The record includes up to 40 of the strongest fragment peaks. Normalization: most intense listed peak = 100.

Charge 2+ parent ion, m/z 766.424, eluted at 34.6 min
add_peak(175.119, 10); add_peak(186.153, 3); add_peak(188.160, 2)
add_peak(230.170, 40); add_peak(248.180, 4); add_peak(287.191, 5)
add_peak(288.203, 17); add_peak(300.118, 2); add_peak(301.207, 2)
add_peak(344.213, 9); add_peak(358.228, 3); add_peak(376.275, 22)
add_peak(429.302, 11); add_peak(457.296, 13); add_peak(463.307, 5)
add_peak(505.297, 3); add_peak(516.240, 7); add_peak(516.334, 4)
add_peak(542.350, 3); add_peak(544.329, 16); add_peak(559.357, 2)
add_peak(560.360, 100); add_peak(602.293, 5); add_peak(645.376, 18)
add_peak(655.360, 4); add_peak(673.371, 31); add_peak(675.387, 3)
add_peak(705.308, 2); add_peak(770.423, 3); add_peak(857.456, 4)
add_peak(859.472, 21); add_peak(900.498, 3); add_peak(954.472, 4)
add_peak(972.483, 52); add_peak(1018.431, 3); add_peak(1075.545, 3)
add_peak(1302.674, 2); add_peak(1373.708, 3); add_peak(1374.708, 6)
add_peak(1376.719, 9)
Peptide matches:
1) (tmt)-GGLSEPSDPSK(tmt), probability 0.99
Monoisotopic mass: 1530.8295 Da | Cleavages seen: 10 of 10 | Protein match: Bent, isoform F (bt, D1YSG0) | Observed mass: 1530.833 Da
Assignments:
m/z 560.360: y3
m/z 972.483: b8
m/z 230.170: whole tag
m/z 673.371: b5
m/z 376.275: y1
m/z 859.472: y6
m/z 645.376: a5
m/z 544.329: b4
m/z 457.296: b3
m/z 429.302: a3
m/z 344.213: b2
m/z 287.191: b1
m/z 463.307: y2
m/z 954.472: b8-H2O
m/z 516.334: a4
m/z 857.456: b7
m/z 655.360: b5-H2O
m/z 675.387: y4
m/z 1075.545: y8
m/z 542.350: y3-H2O
m/z 770.423: b6
m/z 300.118: int PSD

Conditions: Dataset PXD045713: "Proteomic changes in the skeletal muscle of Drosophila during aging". Organism: Drosophila melanogaster. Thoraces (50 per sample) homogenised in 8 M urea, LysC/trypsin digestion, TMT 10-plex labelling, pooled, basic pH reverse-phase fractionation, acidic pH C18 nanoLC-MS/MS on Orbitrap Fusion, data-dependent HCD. Sample details: run type: fraction series; strain: w1118; material: thorax (skeletal muscle), male; mixed conditions: age 1 week and 8 weeks; fraction: 9. Proteins were digested with trypsin. Fragmentation by HCD; spectra measured on Orbitrap Fusion.